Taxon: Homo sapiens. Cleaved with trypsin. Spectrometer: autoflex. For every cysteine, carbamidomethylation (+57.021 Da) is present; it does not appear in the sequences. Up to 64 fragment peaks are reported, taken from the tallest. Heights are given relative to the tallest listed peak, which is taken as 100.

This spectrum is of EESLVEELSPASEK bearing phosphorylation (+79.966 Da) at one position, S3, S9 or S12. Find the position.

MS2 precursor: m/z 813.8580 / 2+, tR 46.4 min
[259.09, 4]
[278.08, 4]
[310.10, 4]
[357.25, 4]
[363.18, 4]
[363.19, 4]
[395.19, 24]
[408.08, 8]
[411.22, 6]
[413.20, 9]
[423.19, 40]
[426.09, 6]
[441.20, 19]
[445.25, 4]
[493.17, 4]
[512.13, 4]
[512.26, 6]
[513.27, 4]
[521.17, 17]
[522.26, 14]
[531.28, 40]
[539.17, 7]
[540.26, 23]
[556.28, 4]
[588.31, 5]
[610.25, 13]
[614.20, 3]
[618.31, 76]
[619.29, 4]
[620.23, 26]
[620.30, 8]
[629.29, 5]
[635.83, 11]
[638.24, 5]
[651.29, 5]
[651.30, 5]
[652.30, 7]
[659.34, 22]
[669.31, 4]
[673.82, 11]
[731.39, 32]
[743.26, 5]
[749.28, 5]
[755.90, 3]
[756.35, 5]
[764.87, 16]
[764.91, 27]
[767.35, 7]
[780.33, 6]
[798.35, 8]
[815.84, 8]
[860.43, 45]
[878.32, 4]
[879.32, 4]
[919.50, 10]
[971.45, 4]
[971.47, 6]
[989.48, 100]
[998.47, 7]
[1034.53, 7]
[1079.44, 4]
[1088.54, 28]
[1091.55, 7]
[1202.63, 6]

The signal assigned to y6 at 618.31, y8 at 860.43 and y9 at 989.48 is compatible with S3 and not with S9. Agreement with y6 at 618.31, y8 at 860.43 and y9 at 989.48 is found for S3 but not for S12. So it is S3: EES[Phospho]LVEELSPASEK.

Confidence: almost certain, 99%
Peak labels:
| m/z | ion |
|---|---|
| 363.18 | y3 |
| 531.28 | y5 |
| 618.31 | y6 |
| 731.39 | y7 |
| 860.43 | y8 |
| 989.48 | y9 |
| 1088.54 | y10 |
| 259.09 | b2 |
| 426.09 | b3 |
| 539.17 | b4 |
| 638.24 | b5 |
| 513.27 | y5-H2O |
| 971.47 | y9-H2O |
| 635.83 | y12-H3PO4²⁺ |
| 408.08 | b3-H2O |
| 441.20 | b4-H3PO4 |
| 521.17 | b4-H2O |
| 540.26 | b5-H3PO4 |
| 620.23 | b5-H2O |
| 669.31 | b6-H3PO4 |
| 749.28 | b6-H2O |
| 798.35 | b7-H3PO4 |
| 878.32 | b7-H2O |
| 998.47 | b9-H3PO4 |
| 610.25 | a5 |
| 764.87 | prec-H3PO4²⁺ |
| 879.32 | b7-H2O 13C |